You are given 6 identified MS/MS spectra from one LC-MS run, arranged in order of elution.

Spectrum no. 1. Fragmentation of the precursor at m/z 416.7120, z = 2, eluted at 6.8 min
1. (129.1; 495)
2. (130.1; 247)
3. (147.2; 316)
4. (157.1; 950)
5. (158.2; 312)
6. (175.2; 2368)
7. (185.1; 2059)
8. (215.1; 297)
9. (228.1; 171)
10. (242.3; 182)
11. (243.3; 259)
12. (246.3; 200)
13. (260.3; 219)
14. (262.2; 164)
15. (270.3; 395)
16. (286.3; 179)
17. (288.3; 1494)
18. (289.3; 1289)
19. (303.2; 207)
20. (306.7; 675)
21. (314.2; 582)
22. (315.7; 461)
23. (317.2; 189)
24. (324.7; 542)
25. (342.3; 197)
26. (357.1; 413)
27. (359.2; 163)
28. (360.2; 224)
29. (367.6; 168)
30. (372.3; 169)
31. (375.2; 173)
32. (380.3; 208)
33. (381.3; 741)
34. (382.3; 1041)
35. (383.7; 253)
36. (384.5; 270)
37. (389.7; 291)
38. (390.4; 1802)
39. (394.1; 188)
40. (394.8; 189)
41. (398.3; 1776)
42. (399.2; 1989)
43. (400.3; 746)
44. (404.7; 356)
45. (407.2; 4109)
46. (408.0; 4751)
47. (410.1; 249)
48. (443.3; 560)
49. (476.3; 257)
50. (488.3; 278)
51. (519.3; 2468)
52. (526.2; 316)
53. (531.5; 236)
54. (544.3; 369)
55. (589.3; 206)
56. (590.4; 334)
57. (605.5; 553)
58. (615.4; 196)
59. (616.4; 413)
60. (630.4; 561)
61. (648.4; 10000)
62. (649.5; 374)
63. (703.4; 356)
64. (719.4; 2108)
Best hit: IAEETGGR
How sure: 99%
Mass error: +1.0 ppm
Assigned peaks:
ion	m/z
y6	648.4
precursor-H2O 2+	408.0
y5	519.3
y1	175.2
y7	719.4
b2	185.1
y4	390.4
y3	289.3
y1-H2O or a2	157.1
b3	314.2
b4	443.3
y6 2+	324.7
y6 isotope	649.5
b5	544.3
b5-H2O	526.2
y7 2+	360.2

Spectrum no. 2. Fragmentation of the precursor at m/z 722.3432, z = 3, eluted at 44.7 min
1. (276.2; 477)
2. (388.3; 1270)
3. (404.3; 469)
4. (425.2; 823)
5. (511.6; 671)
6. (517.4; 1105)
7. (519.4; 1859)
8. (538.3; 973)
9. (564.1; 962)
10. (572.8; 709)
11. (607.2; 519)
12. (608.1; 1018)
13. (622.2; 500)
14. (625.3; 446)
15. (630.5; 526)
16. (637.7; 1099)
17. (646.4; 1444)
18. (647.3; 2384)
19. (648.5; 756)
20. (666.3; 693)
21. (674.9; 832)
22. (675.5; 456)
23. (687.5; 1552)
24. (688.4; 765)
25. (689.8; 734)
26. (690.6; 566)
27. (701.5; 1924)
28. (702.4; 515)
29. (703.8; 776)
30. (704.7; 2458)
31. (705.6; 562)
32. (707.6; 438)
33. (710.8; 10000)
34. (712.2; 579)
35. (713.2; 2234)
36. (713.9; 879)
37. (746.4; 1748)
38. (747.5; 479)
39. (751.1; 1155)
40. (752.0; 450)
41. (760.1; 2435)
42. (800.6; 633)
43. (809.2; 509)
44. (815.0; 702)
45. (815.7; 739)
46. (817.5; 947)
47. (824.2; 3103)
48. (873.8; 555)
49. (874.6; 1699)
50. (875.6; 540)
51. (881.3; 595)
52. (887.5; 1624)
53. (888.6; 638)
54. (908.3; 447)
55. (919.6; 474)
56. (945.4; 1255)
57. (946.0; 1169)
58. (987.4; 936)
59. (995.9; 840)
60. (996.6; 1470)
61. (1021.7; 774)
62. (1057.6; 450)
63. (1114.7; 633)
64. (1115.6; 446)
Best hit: QHSDYNSQLAFGAVQDQTR
How sure: 90%
Mass error: +6.7 ppm
Assigned peaks:
ion	m/z
y13 2+ or b13 2+	710.8
b15 2+	824.2
b14 2+	760.1
y5	647.3
b13-H2O 2+	701.5
y4	519.4
y6	746.4
y8	874.6
b11 2+	646.4
b17 2+	945.4
b14-H2O 2+	751.1
y7	817.5
b18 2+	995.9
b12 2+	674.9
y9	1021.7
y5 isotope	648.5
b10 2+	572.8
y8 isotope	875.6
y6 isotope	747.5
y2	276.2
y3	404.3

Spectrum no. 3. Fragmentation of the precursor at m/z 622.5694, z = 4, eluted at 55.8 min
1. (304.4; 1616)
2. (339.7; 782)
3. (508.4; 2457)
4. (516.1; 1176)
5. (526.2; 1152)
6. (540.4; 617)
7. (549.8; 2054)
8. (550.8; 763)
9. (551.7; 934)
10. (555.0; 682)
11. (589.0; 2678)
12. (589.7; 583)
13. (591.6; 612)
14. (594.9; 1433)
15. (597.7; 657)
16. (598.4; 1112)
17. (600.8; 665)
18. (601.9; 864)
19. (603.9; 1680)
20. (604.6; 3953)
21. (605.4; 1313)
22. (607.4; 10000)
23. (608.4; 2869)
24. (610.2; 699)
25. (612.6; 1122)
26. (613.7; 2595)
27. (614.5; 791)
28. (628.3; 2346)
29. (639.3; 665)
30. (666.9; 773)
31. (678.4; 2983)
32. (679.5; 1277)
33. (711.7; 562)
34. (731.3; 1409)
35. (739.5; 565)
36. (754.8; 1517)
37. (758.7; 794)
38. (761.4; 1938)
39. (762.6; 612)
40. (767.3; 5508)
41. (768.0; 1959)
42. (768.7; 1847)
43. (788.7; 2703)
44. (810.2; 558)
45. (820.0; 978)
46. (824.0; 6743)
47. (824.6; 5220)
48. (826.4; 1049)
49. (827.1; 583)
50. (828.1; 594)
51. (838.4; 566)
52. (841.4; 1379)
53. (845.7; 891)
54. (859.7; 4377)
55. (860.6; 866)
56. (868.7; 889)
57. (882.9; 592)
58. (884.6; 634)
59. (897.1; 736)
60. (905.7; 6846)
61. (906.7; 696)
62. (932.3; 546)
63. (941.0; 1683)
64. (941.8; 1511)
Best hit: LLNQHQQLKDEIDAYAPEYAK
How sure: 90%
Mass error: +1.7 ppm
Assigned peaks:
ion	m/z
y5	607.4
b15 2+	905.7
b14 2+	824.0
y6	678.4
y5 isotope	608.4
b13 2+	788.7
b14 3+	549.8
b16 2+	941.0
b12 2+	731.3
y7	841.4
y6 isotope	679.5
b13 3+	526.2
y6 2+	339.7

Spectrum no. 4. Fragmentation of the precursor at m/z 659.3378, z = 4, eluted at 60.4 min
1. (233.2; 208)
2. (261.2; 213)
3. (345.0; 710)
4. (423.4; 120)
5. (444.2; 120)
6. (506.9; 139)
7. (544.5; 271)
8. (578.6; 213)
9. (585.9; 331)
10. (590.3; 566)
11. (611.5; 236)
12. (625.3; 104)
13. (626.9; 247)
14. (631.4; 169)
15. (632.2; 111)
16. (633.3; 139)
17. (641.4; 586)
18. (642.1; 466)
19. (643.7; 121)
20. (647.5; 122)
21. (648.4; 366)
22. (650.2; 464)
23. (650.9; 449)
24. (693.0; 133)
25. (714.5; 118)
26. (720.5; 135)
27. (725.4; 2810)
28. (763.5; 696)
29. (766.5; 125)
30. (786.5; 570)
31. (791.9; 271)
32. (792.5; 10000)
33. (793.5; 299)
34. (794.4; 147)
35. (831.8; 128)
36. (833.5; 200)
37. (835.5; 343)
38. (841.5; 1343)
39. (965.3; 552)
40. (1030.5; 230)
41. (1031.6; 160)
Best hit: IFSNPEDVAGFGGKEIIGDERVER
How sure: 90%
Mass error: +5.1 ppm
Assigned peaks:
ion	m/z
y22 3+	792.5
y20 3+	725.4
y23 3+	841.5
y17 3+	611.5
b10	1030.5
b2	261.2
a2	233.2
b10 isotope	1031.6

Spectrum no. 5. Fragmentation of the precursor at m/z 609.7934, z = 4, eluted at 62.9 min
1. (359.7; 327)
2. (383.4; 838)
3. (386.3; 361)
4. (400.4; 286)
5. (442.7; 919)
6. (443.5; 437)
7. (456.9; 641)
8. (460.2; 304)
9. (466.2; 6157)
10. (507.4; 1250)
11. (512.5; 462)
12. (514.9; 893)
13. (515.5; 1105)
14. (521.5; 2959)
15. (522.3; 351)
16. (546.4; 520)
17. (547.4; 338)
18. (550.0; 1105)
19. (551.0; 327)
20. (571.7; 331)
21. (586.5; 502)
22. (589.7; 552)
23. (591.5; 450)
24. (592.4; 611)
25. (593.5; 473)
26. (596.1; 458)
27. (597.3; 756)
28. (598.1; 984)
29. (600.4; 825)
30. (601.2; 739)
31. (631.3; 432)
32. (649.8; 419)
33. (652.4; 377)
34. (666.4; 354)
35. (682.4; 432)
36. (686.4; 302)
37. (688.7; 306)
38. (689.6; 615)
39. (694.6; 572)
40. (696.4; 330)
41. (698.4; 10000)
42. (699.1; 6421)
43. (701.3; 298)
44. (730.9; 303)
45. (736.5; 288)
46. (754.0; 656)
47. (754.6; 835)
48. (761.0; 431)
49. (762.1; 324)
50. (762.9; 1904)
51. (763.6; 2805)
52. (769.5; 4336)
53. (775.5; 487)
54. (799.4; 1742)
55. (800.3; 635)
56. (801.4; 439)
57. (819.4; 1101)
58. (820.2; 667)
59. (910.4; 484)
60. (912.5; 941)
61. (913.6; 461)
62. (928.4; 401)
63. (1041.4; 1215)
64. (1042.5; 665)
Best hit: MGDKGYFIEPTVFADVKDEM(ox)K
How sure: 99%
Mass error: +2.3 ppm
Assigned peaks:
ion	m/z
y12 2+	698.4
y12 3+	466.2
y20 3+	769.5
b9 2+	521.5
y13 2+	762.9
b7	799.4
b9	1041.4
y9 2+	550.0
y14 2+	819.4
b8	912.5
y6 2+	383.4
b9 isotope	1042.5
b7 isotope	800.3
b8 isotope	913.6
b6	652.4
y5	666.4

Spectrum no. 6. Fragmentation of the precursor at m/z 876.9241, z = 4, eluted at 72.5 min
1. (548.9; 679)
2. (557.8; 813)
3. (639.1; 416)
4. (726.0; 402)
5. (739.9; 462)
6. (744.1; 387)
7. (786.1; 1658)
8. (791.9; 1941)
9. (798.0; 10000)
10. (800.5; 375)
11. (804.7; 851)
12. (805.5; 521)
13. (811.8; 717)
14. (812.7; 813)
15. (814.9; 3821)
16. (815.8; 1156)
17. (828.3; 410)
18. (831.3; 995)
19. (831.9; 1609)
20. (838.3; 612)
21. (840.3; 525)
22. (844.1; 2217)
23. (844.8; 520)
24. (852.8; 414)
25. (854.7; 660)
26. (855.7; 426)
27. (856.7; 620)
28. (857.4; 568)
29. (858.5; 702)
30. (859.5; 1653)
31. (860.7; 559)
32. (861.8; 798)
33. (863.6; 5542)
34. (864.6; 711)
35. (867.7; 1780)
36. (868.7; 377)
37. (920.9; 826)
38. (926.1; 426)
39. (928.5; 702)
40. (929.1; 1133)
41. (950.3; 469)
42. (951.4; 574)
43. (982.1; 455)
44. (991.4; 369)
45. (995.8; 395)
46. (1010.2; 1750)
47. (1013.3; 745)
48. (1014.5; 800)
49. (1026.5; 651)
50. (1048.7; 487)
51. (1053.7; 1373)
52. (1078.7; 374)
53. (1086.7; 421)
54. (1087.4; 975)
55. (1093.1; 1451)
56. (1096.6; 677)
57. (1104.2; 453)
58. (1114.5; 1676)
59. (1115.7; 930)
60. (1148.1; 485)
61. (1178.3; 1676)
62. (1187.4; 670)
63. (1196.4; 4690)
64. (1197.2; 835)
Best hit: EVTVDLKDLTPSTSYTFEFTGESDAGEGQPKR
How sure: 90%
Mass error: +2.6 ppm
Assigned peaks:
ion	m/z
y22 3+	798.0
y22 2+	1196.4
y18 2+	1010.2
b10	1114.5
y30 3+	1093.1
y19 2+	1053.7
b10 isotope	1115.7
y15 2+	804.7
b10 2+	557.8
y17 2+	928.5
b10-H2O	1096.6
y20 2+	1104.2

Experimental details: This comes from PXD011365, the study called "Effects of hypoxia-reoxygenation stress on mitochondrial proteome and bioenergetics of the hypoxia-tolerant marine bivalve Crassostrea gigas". This sample is of Magallana gigas origin. Conditions of this sample: material: gill mitochondria. Proteolysis: trypsin. For these spectra the fragmentation method was CID. Fragment masses are of low resolution, good to about 0.5 m/z.